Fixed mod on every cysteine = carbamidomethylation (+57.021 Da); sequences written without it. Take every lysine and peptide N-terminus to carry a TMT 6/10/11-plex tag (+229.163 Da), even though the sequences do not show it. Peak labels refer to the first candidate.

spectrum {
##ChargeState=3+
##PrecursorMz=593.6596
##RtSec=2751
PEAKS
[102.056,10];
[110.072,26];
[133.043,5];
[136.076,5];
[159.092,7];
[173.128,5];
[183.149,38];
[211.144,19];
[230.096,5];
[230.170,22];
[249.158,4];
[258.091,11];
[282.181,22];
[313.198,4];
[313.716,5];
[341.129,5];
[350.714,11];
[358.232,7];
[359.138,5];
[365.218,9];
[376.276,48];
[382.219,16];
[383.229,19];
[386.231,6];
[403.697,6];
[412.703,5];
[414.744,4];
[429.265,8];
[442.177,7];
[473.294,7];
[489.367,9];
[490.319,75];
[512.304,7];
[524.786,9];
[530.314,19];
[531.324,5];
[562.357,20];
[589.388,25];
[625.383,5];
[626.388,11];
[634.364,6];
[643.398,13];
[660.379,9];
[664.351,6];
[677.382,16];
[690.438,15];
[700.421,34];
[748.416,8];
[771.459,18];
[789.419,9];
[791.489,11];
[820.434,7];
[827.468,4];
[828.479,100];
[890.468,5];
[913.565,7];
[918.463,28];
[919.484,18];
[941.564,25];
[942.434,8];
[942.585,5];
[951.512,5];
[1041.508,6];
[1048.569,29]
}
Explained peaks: 376.276 y1, 918.463 b6, 230.170 tag ion, 562.357 y2, 677.382 y3, 102.056 immonium E, 789.419 b5, 660.379 b4, 748.416 y4, 159.092 immonium W, 890.468 a6
Call: TLTDEELADWK (almost certain)
Cleavages seen: 7 of 10
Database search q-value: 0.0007
Order not shown by the fragments: T1-D4
Another precursor seems to contribute: QATLGAGLPIATPCTTVNK (4+), giving 429.265 b2, 490.319 y2, 530.314 b3, 589.388 y3, 643.398 b4, 690.438 y4, 700.421 b5, 771.459 b6, 791.489 y5, 828.479 b7, 941.564 b8, 951.512 y6, 1048.569 y7

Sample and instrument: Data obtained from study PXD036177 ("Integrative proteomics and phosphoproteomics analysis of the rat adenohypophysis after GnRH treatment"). The sample analysed here came from Rattus norvegicus. Sample details: material: adenohypophysis; multiplexed conditions: negative control and GnRH (gonadorelin) treated. The digesting enzyme was trypsin. The peptide ions were fragmented by HCD; the mass spectrometer was Q Exactive HF.